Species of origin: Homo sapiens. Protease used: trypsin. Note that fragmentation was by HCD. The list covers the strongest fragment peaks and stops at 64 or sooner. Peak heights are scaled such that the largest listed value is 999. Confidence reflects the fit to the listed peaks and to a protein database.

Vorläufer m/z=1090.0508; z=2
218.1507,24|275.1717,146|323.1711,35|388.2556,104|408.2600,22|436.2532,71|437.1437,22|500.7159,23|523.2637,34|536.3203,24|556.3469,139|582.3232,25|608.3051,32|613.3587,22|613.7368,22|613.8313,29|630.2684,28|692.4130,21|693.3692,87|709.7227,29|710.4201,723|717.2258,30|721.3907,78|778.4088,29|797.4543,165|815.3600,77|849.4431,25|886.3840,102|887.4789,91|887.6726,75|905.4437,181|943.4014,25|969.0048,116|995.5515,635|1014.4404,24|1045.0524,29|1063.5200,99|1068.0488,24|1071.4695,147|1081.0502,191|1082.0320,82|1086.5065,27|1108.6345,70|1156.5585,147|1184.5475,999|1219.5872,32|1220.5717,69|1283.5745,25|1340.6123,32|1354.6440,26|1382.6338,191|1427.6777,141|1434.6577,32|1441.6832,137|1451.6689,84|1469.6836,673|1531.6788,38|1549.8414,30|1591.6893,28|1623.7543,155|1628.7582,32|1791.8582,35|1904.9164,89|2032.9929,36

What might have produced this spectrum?
[+42.0106]-AEC[+57.0215]GR[+14.0157]GGAAGGALPTSPGPALGAK
Certainty: near certain

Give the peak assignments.
* 218.15 = y2
* 275.17 = y3
* 323.17 = PGPA internal
* 388.26 = y4
* 436.25 = PGPAL internal
* 556.35 = y6
* 613.36 = y7
* 630.27 = b5
* 710.42 = y8
* 797.45 = y9
* 886.38 = b9
* 943.40 = b10
* 969.00 = y22++
* 995.55 = y11
* 1071.47 = b12
* 1081.05 = prec-H2O++
* 1108.63 = y12
* 1156.56 = a13
* 1184.55 = b13
* 1382.63 = b15
* 1441.68 = a16
* 1451.67 = b16-H2O
* 1469.68 = b16
* 1549.84 = y19
* 1623.75 = b18
* 1791.86 = b20
* 1904.92 = b21
* 2032.99 = b23

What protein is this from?
Inactive phospholipase C-like protein 2 (PLCL2, Q9UPR0), residues 2 to 25.

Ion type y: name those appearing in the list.
y2, y3, y4, y6, y7, y8, y9, y11, y12, y19 and y22.

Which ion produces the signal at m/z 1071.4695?
The annotation at m/z 1071.4695 is b12, which stands for the first 12 residues (AECGRGGAAGGA), charge 1+.